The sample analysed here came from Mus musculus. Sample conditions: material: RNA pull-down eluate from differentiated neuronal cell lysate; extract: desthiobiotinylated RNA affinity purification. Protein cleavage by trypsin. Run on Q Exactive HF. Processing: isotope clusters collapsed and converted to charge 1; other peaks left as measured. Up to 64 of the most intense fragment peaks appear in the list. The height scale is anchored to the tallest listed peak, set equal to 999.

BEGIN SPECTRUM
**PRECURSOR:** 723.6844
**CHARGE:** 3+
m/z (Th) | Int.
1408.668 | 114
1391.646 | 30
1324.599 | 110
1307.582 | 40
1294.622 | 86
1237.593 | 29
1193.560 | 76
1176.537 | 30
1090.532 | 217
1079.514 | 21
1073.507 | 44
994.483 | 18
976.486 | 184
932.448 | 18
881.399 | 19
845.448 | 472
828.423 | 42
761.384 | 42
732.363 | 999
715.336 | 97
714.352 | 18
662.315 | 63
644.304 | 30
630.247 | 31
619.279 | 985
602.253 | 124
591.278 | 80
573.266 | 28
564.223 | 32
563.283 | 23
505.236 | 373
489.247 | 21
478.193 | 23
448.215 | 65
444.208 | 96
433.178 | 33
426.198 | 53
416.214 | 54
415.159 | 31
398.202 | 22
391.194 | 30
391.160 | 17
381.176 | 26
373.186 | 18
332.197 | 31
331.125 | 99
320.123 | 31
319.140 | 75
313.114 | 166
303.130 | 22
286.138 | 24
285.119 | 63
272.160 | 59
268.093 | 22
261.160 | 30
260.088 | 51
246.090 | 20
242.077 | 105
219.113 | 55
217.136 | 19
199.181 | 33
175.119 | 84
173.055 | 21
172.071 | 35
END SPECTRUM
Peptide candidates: {"GDSALFAVNGFNMLINGGSER": "99%"}
PTMs: none
Formula: C93H145N27O31S
Precursor error: -0.3 ppm
Cleavages seen: 18 of 20
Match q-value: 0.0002
Protein match: Microtubule-associated protein 1B (Map1b, P14873)
Position in protein: 270-290
Protein's organism: Mus musculus
Neutral mass: 2168.031 Da
Order not fixed by the main ion series: G1-D2, S19-E20
Peak identities: 172.071 = internal-NG, 173.055 = b2, 175.119 = y1, 219.113 = internal-FA, 242.077 = b3-H2O, 246.090 = internal-NM, 260.088 = b3, 261.160 = internal-LF, 272.160 = internal-SAL, 303.130 = a4, 313.114 = b4-H2O, 319.140 = internal-NGF, 331.125 = b4, 332.197 = internal-ALF, 373.186 = y3-H2O, 391.194 = y3, 416.214 = a5, 426.198 = b5-H2O, 444.208 = b5, 448.215 = y4, 505.236 = y5, 563.283 = a6, 573.266 = b6-H2O, 591.278 = b6, 602.253 = y6-NH3, 619.279 = y6, 644.304 = b7-H2O, 662.315 = b7, 714.352 = y7-H2O, 715.336 = y7-NH3, 732.363 = y7, 761.384 = b8, 828.423 = y8-NH3, 845.448 = y8, 932.448 = b10, 976.486 = y9, 1073.507 = y10-NH3, 1079.514 = b11, 1090.532 = y10, 1176.537 = b12-NH3, 1193.560 = b12, 1237.593 = y11, 1294.622 = y12, 1307.582 = b13-NH3, 1324.599 = b13, 1391.646 = y13-NH3, 1408.668 = y13